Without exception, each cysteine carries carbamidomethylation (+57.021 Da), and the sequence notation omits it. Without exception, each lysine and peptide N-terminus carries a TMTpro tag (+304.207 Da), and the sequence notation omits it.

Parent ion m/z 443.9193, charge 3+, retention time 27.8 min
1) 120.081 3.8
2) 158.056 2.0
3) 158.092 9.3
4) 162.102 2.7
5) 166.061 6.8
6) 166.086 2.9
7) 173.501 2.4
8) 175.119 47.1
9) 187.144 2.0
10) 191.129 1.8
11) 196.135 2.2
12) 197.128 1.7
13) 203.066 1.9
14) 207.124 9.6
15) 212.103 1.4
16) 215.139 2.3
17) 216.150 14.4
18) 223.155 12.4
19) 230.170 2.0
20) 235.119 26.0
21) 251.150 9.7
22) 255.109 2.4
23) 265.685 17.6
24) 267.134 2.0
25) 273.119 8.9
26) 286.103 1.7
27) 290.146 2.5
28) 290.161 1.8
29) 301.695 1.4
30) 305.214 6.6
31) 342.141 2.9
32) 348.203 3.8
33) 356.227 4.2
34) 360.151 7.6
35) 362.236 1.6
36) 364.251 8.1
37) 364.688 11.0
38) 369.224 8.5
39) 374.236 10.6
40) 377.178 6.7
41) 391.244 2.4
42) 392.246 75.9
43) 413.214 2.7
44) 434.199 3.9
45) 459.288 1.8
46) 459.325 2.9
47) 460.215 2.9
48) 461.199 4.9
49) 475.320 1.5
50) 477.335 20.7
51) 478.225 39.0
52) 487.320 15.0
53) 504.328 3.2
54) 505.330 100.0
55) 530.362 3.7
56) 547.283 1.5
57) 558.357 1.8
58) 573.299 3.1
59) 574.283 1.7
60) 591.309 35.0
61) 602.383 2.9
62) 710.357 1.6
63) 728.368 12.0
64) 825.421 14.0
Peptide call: SIPHITSDR
How sure: 0.99
Formula: C51[13C]7H97N15[15N]2O18 | Monoisotopic mass: 1328.7373 Da | Matched intensity: 81% | Bond coverage: 8 of 8 | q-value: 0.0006 | Source protein: Dihydropyrimidinase-related protein 1 (Crmp1, Q62950) | Measured neutral mass: 1328.736 Da
Fragment ions: {"175.12": "y1 +R", "290.15": "y2 +D", "377.18": "y3 +S", "478.23": "y4 +T", "591.31": "y5 +I", "728.37": "y6 +H", "364.69": "y6(2+)", "825.42": "y7 +P", "413.21": "y7(2+)", "392.25": "b1 +S", "505.33": "b2 +I", "602.38": "b3 +P", "158.09": "y1-NH3", "273.12": "y2-NH3", "360.15": "y3-NH3", "460.22": "y4-H2O", "461.20": "y4-NH3", "573.30": "y5-H2O", "574.28": "y5-NH3", "710.36": "y6-H2O", "487.32": "b2-H2O", "364.25": "a1", "477.34": "a2", "187.14": "IT-CO internal", "197.13": "IT-H2O internal", "203.07": "SD internal", "207.12": "PH-CO internal", "215.14": "IT internal", "223.16": "HI-CO internal", "235.12": "PH internal", "251.15": "HI internal", "348.20": "IPH internal", "305.21": "intact tag"}

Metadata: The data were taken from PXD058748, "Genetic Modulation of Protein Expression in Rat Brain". Organism(s): Rattus norvegicus. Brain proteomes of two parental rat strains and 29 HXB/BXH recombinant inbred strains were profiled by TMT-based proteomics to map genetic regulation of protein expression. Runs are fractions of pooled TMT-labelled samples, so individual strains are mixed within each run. Sample conditions: material: whole brain. For digestion, trypsin was used. Acquisition: HCD on Orbitrap Fusion.